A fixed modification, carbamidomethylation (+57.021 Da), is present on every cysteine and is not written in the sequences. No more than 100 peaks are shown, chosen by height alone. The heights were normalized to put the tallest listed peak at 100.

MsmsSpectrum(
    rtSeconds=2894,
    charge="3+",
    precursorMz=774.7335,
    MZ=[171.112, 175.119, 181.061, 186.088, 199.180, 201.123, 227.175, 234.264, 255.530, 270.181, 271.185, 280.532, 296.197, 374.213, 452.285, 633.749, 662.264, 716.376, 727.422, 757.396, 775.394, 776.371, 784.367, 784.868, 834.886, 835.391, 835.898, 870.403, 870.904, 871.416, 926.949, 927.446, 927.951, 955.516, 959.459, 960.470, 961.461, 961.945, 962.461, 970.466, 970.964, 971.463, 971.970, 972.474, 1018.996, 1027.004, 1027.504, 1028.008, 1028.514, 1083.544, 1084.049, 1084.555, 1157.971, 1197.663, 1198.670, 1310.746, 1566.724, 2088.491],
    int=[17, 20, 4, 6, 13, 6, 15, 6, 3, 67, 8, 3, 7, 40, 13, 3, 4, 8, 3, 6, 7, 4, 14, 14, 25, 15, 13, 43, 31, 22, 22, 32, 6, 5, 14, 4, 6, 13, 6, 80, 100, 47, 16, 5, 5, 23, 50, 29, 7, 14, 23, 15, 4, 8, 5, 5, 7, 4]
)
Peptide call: [+43.0058]-ILISLATGHREEGGENLDQAR (confidence 99%)
PTMs: carbamylation on the N-terminus | Theoretical neutral mass: 2321.1724 Da | Precursor error: +2.7 ppm | Bonds covered: 11 of 20 | Taxon: Homo sapiens | Measured neutral mass: 2321.179 Da | Stretches of unproven order: G8-E12, G13-E15, N16-D18, Q19-A20
Identified fragments:
m/z 175.12: y1
m/z 374.21: y3
m/z 716.38: y6
m/z 959.46: y9
m/z 784.37: y14(2+)
m/z 834.89: y15(2+)
m/z 870.40: y16(2+)
m/z 926.95: y17(2+)
m/z 970.47: y18(2+)
m/z 1027.00: y19(2+)
m/z 1083.54: y20(2+)
m/z 270.18: b2
m/z 961.46: y18-H2O(2+)
m/z 961.95: y18-NH3(2+)
m/z 452.29: b4-H2O
m/z 199.18: internal LI-CO
m/z 201.12: internal IS
m/z 227.18: internal LI
m/z 271.19: b2 13C
m/z 784.87: y14(2+) 13C
m/z 835.39: y15(2+) 13C
m/z 835.90: y15(2+) 13C2
m/z 870.90: y16(2+) 13C
m/z 927.45: y17(2+) 13C
m/z 927.95: y17(2+) 13C2
m/z 960.47: y9 13C
m/z 970.96: y18(2+) 13C
m/z 971.46: y18(2+) 13C2
m/z 971.97: y18(2+) 13C3
m/z 1027.50: y19(2+) 13C
m/z 1028.01: y19(2+) 13C2
m/z 1028.51: y19(2+) 13C3
m/z 1084.05: y20(2+) 13C
m/z 1084.56: y20(2+) 13C2

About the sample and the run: The specimen is from Homo sapiens. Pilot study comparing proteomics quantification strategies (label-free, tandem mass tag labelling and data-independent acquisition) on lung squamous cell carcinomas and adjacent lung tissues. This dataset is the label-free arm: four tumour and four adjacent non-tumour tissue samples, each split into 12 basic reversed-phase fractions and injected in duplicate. Conditions of this sample: material: lung tissue; clinical group: lung squamous cell carcinoma tumor; method: label-free LC-MS/MS, Q Exactive, basic reversed-phase fractionation; fraction: bRPLC fraction 04. The proteins were cleaved with trypsin. Note that fragmentation was by HCD.